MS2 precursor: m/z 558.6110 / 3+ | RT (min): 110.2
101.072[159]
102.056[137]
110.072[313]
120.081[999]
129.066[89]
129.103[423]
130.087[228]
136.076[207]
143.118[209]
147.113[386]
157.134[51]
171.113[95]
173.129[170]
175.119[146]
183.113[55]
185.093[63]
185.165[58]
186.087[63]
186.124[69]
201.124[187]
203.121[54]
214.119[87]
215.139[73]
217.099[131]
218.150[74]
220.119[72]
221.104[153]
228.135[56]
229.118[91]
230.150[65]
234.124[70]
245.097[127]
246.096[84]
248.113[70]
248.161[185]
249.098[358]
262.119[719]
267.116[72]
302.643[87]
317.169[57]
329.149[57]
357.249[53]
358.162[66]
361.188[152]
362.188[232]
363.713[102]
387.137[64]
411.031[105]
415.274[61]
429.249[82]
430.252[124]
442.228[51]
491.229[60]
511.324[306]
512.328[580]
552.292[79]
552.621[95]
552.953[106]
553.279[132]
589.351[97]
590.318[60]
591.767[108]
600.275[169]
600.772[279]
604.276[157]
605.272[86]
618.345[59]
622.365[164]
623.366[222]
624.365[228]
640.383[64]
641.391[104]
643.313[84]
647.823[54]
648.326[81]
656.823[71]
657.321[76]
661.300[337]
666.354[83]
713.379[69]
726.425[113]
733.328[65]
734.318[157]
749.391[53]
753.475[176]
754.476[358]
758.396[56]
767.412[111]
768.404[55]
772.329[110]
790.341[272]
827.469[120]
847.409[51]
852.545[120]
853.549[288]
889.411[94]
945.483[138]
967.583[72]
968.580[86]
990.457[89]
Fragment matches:
* 147.113 = y(1)+ +K
* 218.150 = y(2)+ +A
* 604.276 = y(5)+ +PC[+57.0215]E
* 302.643 = y(5)++
* 661.300 = y(6)+ +G
* 790.341 = y(7)+ +E
* 889.411 = y(8)+ +V
* 990.457 = y(9)+ +T
* 129.066 = b(2)+ +GA
* 186.087 = b(3)+ +G
* 129.103 = y(1)-H2O+
* 130.087 = y(1)-NH3+
* 201.124 = y(2)-NH3+
* 772.329 = y(7)-H2O+
* 657.321 = y(13)-NH3++
* 553.279 = b(8)-H2O+
* 666.354 = b(9)-H2O+
* 767.412 = b(10)-H2O+
* 101.072 = a(2)+
* 102.056 = E immonium
Peptide candidates:
1. GAGTGGLGLTVEGPC[+57.0215]EAK	99%
Mods: carbamidomethylation on C15 | Molecular formula: C69H116N20O26S | Calculated mass: 1672.8090 Da | Precursor mass error: +1.3 ppm | Intensity explained: 23% | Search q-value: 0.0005

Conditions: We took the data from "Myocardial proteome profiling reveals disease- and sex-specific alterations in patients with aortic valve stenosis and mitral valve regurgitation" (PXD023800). The sample was prepared from Homo sapiens. Sample conditions: run type: pooled QC; method: Q Exactive HF-X, label-free data-dependent acquisition, unfractionated. Proteins were subjected to digestion with trypsin. Peptides were fragmented with HCD.